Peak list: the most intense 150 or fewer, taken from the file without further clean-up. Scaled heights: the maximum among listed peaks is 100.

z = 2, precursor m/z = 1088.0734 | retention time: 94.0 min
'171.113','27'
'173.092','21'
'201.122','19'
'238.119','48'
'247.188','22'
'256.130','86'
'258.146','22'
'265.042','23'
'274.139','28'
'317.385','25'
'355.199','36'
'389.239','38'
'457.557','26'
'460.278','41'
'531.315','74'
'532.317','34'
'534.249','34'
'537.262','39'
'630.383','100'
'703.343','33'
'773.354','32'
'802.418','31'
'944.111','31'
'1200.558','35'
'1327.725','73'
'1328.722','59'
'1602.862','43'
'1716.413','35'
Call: ATTVAEFQNELNQVVAALEK - good, 90%
Modified residues: none; Chemical formula: C95H155N25O33; Bonds covered: 8 of 19; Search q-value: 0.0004; Order taken from the database: A1-T2, V4-E6, F7-Q8, N9-V14, L18-K20
Interpreted peaks: int. VA 171.113; b2 173.092; int. TV 201.122; b3-H2O 256.130; y2-H2O 258.146; b3 274.139; b4-H2O 355.199; y3 389.239; y4 460.278; y5 531.315; y5 M+1 532.317; y6 630.383; y12 1327.725; y12 M+1 1328.722; y14 1602.862

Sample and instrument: Proteins were subjected to digestion with trypsin. Fragmentation technique: HCD.